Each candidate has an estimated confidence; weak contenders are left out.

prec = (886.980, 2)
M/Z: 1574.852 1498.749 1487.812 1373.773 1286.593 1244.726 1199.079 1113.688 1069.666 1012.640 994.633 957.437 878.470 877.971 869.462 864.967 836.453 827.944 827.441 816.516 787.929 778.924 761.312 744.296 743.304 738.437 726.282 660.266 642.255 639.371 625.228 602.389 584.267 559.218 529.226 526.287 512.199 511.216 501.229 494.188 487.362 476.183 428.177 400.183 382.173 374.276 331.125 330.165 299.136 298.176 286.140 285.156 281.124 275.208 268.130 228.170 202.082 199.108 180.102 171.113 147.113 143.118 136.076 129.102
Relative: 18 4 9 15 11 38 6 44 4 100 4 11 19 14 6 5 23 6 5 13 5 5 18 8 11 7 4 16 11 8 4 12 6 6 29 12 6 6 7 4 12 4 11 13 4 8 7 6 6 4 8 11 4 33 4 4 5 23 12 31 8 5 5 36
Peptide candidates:
  TPSNEMTPVTIDLVKK | firm
Intensity explained: 89%
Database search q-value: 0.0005
Assigned peaks: y1-H2O (129.10), y1 (147.11), a2 (171.11), b2 (199.11), int. SN (202.08), int. VK (228.17), b3-H2O (268.13), y2 (275.21), int. PSN-H2O (281.12), b3 (286.14), int. TPV (298.18), int. PSN (299.14), int. TID (330.17), int. SNE (331.13), y3 (374.28), b4-H2O (382.17), b4 (400.18), int. PSNE (428.18), int. NEMT (476.18), y4 (487.36), a5 (501.23), b5-H2O (511.22), b5-NH3 (512.20), int. PVTID (526.29), b5 (529.23), int. PSNEM (559.22), y5 (602.39), int. PVTIDL (639.37), b6-H2O (642.26), b6 (660.27), b7-H2O (743.30), b7 (761.31), y14-H2O++ (778.92), y14++ (787.93), y7 (816.52), y15-H2O++ (827.44), y15-NH3++ (827.94), y15++ (836.45), precursor-H2O++ (877.97), precursor-NH3++ (878.47), b9 (957.44), y9-H2O (994.63), y9 (1012.64), y10 (1113.69), y11 (1244.73), b12 (1286.59), y12 (1373.77), y13 (1487.81), b14 (1498.75), y14 (1574.85)

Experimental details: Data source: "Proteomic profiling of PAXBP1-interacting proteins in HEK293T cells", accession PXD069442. The sample comes from Homo sapiens. Sample details: strain: HEK293T; material: cells; extract: in-gel tryptic digest of gel slices. The proteins underwent trypsin digestion. Note that the data were acquired on Orbitrap Fusion with HCD fragmentation.